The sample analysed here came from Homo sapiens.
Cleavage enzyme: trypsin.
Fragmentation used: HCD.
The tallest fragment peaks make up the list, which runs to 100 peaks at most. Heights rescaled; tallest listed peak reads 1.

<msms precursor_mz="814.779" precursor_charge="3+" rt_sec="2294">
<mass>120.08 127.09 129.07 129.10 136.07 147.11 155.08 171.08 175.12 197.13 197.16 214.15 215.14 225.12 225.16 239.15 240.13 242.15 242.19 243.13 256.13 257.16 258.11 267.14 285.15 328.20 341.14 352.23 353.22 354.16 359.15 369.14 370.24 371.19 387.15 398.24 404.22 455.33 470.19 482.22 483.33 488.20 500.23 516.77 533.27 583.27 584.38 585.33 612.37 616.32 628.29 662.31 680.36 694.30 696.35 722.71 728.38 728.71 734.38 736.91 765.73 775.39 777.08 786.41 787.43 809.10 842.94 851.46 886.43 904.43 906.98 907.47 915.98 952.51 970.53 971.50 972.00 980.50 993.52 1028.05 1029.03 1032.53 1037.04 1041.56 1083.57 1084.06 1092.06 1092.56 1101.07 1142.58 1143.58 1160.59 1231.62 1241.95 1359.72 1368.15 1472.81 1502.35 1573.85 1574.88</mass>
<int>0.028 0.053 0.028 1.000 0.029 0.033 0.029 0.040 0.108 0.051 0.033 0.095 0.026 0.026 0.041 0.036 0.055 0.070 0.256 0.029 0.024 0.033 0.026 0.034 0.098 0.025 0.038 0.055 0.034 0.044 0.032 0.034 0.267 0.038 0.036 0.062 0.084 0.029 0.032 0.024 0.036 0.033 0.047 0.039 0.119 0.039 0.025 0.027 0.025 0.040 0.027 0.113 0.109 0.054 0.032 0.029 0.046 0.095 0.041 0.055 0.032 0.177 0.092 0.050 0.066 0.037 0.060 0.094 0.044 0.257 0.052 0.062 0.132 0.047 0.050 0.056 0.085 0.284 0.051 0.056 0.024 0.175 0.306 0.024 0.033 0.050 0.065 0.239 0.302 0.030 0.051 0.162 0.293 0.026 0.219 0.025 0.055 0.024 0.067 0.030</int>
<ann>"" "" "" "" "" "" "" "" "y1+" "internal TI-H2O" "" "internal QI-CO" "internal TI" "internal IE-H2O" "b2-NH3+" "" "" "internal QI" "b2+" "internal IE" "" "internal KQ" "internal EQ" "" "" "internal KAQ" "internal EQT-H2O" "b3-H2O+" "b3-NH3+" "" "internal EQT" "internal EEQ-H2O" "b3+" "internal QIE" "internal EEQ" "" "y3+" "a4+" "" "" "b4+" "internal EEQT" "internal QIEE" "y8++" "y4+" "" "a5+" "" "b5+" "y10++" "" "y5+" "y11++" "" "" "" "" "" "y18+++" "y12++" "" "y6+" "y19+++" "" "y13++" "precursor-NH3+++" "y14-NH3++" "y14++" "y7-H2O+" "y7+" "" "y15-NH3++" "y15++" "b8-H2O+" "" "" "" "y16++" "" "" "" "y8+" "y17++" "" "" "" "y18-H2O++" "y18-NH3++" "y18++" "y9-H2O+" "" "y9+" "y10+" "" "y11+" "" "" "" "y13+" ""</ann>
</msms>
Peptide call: LKQIEEQTIKAQKELEEQTR
Chance of being right: 99%
Mods: none | Molecular formula: C104H180N30O37 | Calculated mass: 2441.3126 Da | Share of listed intensity explained: 65% | Bonds covered: 18 of 19 | Protein match: Radixin (RDX, P35241) | Location: 351-370 | Species: Homo sapiens | Precursor neutral mass: 2441.315 Da | Order not shown by the fragments: Q18-T19